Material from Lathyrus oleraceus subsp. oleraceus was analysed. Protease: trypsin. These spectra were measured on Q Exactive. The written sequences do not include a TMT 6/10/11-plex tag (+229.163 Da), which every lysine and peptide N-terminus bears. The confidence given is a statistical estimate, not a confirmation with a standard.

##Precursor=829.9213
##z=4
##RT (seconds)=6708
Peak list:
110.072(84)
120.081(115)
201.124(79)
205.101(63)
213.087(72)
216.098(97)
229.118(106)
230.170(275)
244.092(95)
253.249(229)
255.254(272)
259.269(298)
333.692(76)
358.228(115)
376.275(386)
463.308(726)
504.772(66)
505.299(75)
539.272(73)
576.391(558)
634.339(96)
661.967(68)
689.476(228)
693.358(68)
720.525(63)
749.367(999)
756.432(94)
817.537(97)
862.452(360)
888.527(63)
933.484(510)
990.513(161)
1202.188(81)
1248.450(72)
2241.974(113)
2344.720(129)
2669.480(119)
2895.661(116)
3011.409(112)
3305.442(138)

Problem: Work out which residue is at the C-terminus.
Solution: K = lysine.

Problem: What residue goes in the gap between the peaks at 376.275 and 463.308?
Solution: Gap: 87.033 | Match: serine (S) | Residue mass: 87.032

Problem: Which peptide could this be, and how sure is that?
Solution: QFEDLAGSQDMESIVETMMQQLLSK
How sure: almost certain

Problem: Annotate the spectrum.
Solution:
  120.081 immonium F
  201.124 int(SI)
  216.098 int(SQ)
  229.118 int(DL)
  230.170 cleaved tag
  244.092 int(QD)
  358.228 b1+
  376.275 y1+
  463.308 y2+
  505.299 b2+
  576.391 y3+
  634.339 b3+
  689.476 y4+
  749.367 b4+
  817.537 y5+
  862.452 b5+
  933.484 b6+
  990.513 b7+

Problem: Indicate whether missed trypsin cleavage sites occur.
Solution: None were missed.

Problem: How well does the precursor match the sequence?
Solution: The m/z calculates to 829.9183, so the error is +3.6 ppm.